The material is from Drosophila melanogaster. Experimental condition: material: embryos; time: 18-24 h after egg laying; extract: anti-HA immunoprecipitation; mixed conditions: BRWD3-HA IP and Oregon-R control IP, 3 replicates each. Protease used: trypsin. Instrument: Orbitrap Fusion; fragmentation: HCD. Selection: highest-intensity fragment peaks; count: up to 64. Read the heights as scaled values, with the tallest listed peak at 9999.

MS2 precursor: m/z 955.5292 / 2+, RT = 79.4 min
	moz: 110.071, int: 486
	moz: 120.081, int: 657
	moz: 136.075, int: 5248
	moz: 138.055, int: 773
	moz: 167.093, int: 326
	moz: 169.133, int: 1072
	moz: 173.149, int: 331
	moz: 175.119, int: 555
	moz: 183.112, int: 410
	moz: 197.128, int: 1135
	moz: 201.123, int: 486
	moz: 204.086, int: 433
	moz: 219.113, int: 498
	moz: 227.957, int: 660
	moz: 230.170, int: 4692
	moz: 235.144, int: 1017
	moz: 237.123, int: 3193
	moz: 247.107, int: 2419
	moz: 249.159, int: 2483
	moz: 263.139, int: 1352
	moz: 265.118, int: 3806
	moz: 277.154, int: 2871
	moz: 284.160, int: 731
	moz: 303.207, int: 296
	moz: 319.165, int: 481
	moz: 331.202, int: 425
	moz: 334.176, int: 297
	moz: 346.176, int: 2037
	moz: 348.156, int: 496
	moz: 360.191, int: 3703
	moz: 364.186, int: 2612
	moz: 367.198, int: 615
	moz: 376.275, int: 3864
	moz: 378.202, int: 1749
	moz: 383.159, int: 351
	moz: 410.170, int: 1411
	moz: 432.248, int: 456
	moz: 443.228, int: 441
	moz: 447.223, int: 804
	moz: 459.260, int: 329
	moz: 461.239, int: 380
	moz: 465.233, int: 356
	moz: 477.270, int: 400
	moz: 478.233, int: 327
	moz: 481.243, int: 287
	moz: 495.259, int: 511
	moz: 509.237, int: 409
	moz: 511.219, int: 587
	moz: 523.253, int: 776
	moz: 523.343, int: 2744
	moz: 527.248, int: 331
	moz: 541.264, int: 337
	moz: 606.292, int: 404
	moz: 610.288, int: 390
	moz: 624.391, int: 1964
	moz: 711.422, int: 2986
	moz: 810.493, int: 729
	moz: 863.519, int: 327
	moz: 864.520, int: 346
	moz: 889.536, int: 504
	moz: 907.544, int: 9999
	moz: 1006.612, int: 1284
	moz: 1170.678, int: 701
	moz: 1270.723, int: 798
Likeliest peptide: LYTYVTYVPVSTFK[TMT6plex] - very strong, 99%
PTMs: a TMT 6/10/11-plex tag on K14 | Elemental formula: C91[13C]4H141N16[15N]O24 | Calculated mass: 1909.0440 Da | Error: -0.1 ppm | Cleavages seen: 11 of 13 | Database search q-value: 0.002 | Protein match: Large ribosomal subunit protein eL31 (RpL31, Q9V597) | Organism: Drosophila melanogaster | Order taken from the database: L1-Y2, T6-Y7
Fragment annotation:
376.275: y1
523.343: y2
624.391: y3
711.422: y4
810.493: y5
907.544: y6
1006.612: y7
1270.723: y9
277.154: b2
378.202: b3
541.264: b4
889.536: y6-H2O
360.191: b3-H2O
523.253: b4-H2O
249.159: a2
169.133: VP-CO internal
183.112: VT-H2O internal
197.128: VP internal
201.123: VT internal
235.144: YV-CO internal
237.123: YT-CO internal
247.107: YT-H2O internal
263.139: YV internal
265.118: YT internal
284.160: PVS internal
346.176: TYV-H2O internal
364.186: TYV internal
459.260: YVPV internal
461.239: TYVP internal
465.233: TYVT internal
527.248: YTYV internal
120.081: immonium F
136.075: immonium Y
230.170: cleaved tag